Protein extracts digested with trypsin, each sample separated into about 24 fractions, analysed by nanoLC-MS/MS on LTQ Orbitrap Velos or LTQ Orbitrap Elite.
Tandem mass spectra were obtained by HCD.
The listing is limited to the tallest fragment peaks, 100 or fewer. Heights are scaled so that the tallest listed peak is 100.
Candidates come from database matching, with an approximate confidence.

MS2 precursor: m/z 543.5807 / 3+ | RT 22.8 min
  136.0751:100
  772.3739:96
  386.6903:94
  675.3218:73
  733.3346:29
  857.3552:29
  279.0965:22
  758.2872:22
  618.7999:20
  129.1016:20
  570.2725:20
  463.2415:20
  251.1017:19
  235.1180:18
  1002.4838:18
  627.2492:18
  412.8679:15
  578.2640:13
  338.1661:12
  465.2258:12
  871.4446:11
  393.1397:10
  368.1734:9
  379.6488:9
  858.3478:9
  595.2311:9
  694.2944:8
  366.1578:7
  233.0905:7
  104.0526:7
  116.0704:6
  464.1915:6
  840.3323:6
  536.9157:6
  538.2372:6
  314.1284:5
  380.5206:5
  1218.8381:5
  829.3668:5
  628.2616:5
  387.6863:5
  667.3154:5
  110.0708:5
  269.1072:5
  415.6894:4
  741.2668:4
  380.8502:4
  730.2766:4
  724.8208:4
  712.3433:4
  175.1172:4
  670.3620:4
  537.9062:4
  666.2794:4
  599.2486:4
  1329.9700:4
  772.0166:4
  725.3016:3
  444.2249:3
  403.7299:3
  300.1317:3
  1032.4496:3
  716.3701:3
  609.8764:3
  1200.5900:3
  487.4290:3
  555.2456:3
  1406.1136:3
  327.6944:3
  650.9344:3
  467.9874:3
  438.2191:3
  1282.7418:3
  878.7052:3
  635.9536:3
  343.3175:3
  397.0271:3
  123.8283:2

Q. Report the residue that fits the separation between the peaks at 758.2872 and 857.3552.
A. Measured gap 99.0680 versus residue mass 99.0684: a match to valine (V).

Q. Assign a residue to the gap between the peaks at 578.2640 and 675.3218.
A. The two peaks differ by 97.0578; this matches proline (P), residue mass 97.0528.

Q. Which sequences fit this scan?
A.
1. YDNPHMVPPDKC(+57.02)R (prob. 0.99)

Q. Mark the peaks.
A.
| m/z | ion |
|---|---|
| 136.08 | imm Y |
| 772.37 | y6 |
| 386.69 | y6++ |
| 675.32 | y5 |
| 733.33 | y12++ |
| 857.36 | b7 |
| 279.10 | b2 |
| 758.29 | b6 |
| 618.80 | y10++ |
| 570.27 | y9++ |
| 463.24 | y3 |
| 251.10 | a2 |
| 235.12 | internal-PH |
| 1002.48 | y8 |
| 627.25 | b5 |
| 412.87 | y10+++ |
| 578.26 | y4 |
| 338.17 | y5++ |
| 465.23 | internal-PHMV |
| 871.44 | y7 |
| 393.14 | b3 |
| 368.17 | internal-HMV |
| 379.65 | b6++ |
| 366.16 | internal-PHM |
| 104.05 | imm M |
| 840.33 | b7-NH3 |
| 538.24 | precursor-NH3+++ M+1 |
| 314.13 | b5++ |
| 829.37 | a7 |
| 667.32 | y11-NH3++ |
| 110.07 | imm H |
| 269.11 | internal-HM |
| 741.27 | b6-NH3 |
| 724.82 | y12-NH3++ |
| 175.12 | y1 |
| 537.91 | precursor-NH3+++ |